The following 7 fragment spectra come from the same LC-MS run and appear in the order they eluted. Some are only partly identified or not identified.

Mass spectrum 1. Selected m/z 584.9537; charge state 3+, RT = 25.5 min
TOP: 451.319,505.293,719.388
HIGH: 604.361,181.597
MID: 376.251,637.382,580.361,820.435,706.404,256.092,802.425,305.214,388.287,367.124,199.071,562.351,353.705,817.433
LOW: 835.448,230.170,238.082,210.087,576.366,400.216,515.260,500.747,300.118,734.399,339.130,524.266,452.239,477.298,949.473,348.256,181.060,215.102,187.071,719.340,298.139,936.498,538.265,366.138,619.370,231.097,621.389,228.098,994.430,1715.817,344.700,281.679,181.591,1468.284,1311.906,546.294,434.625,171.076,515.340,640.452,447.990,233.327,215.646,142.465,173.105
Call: (tmtpro)-AEVDTES(ph)GEK(tmtpro), probability 99%
Mods: a TMTpro tag on the N-terminus, phosphorylation on S7 and a TMTpro tag on K10
Ions assigned:
187.071 int GE
215.102 int VD
231.097 int TE
281.679 y2-H2O²⁺
305.214 whole tag
348.256 a1
353.705 y4-H3PO4²⁺
376.251 b1
451.319 y1
477.298 a2
505.293 b2
562.351 y2-H2O
576.366 a3
580.361 y2
604.361 b3
619.370 y3-H2O
637.382 y3
706.404 y4-H3PO4
719.388 b4
802.425 b5-H2O
820.435 b5
835.448 y5-H3PO4
936.498 y6-H3PO4
949.473 b6

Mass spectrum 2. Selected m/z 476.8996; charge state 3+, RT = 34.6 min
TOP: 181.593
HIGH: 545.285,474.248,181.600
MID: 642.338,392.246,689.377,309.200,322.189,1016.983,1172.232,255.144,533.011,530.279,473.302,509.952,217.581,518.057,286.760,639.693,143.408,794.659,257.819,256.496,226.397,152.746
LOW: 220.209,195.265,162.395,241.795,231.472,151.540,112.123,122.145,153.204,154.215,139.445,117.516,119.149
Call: (tmtpro)-SVT(ph)DPAMAPR, probability 80%; alternatively (tmtpro)-S(ph)VTDPAMAPR, probability 5%
Ions assigned for the first candidate:
255.144 y2-NH3
392.246 b1
473.302 b2-H2O
474.248 y4
545.285 y5
642.338 y6
689.377 b4-H3PO4

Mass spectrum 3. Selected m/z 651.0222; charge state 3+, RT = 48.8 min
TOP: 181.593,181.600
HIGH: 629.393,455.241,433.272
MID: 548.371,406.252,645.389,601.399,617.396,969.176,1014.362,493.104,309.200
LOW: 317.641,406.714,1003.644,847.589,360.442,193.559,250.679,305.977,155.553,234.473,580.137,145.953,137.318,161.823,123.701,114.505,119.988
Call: (tmtpro)-GAPVPSTGAPPS(ph)PK(tmtpro), probability 90%
Mods: a TMTpro tag on the N-terminus, phosphorylation on S12 and a TMTpro tag on K14
Ions assigned:
309.200 y3-H3PO4²⁺
406.252 y5-H3PO4²⁺
406.714 y4²⁺
433.272 b2
455.241 y5²⁺
548.371 y2
601.399 a4
617.396 y3-H3PO4
629.393 b4

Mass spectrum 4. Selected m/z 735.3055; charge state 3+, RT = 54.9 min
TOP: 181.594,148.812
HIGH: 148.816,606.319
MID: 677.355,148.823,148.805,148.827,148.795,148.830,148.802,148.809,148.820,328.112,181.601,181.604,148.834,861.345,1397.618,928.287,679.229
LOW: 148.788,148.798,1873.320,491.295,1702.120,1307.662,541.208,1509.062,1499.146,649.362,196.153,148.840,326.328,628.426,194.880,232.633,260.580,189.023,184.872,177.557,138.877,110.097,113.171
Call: (tmtpro)-WDAPDDELDNDNSS(ph)AR, probability 30%; alternatively (tmtpro)-WDAPDDELDNDNS(ph)SAR, probability 25%
Ions assigned for the first candidate:
491.295 b1
606.319 b2
649.362 a3
677.355 b3

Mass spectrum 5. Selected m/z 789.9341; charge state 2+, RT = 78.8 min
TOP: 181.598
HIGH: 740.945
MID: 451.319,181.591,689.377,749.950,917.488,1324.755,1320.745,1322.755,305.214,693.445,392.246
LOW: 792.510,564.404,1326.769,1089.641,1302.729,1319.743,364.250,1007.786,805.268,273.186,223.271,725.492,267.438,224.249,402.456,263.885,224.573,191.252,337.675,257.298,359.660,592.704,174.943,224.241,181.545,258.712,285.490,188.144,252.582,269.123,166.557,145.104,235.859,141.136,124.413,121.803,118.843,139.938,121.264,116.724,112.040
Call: (tmtpro)-SLS(ph)DVEIK(tmtpro), probability 99%
Mods: a TMTpro tag on the N-terminus, phosphorylation on S3 and a TMTpro tag on K8
Ions assigned:
305.214 whole tag
364.250 a1
392.246 b1
451.319 y1
564.404 y2
689.377 b4-H3PO4
693.445 y3
740.945 precursor-H3PO4²⁺
792.510 y4
917.488 b6-H3PO4
1089.641 y7-H3PO4

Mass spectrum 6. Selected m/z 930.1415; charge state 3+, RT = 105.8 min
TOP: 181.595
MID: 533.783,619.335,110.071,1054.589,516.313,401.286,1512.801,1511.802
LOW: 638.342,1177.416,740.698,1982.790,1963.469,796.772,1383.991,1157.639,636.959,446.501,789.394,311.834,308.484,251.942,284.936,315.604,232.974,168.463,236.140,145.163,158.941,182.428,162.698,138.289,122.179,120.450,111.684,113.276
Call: (tmtpro)-SSS(ph)APNVHINTIEPVNIDDLIR, probability 35%; alternatively (tmtpro)-S(ph)SSAPNVHINTIEPVNIDDLIR, probability 30%; alternatively (tmtpro)-SS(ph)SAPNVHINTIEPVNIDDLIR, probability 25%
Ions assigned for the first candidate:
110.071 H immonium
401.286 y3
516.313 y4
533.783 b8-H3PO4²⁺
619.335 b4-H3PO4
1054.589 y9
1511.802 y13
1512.801 y13 isotope

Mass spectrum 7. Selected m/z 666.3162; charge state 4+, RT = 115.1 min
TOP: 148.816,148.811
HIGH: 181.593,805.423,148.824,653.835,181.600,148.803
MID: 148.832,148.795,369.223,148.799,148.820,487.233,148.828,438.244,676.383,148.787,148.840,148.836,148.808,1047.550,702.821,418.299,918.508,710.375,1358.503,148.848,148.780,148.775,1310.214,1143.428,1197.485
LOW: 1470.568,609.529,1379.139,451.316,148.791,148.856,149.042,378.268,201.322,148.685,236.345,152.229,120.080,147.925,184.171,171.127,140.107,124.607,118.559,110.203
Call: (tmtpro)-LEEELELGFSAS(ph)PPSRS(ph)PPR, probability 50%; alternatively (tmtpro)-LEEELELGFSAS(ph)PPS(ph)RSPPR, probability 20%; alternatively (tmtpro)-LEEELELGFS(ph)ASPPSRS(ph)PPR, probability 15%
Ions assigned for the first candidate:
120.080 F immonium
369.223 y3
418.299 b1
438.244 y4-H3PO4
487.233 y8²⁺
676.383 b3
702.821 y13-H3PO4²⁺
805.423 b4
918.508 b5
1047.550 b6

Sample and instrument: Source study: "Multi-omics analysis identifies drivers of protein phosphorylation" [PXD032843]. The sample was prepared from Mus musculus. Conditions of this sample: strain: Collaborative Cross strains (mixed in multiplex); material: heart; treatment: fasted 6 hours; extract: Fe-NTA phosphopeptide enrichment; multiplexed samples: male and female mice of 58 Collaborative Cross strains plus pooled reference. Peptides were produced with trypsin as the protease. Fragmented using HCD.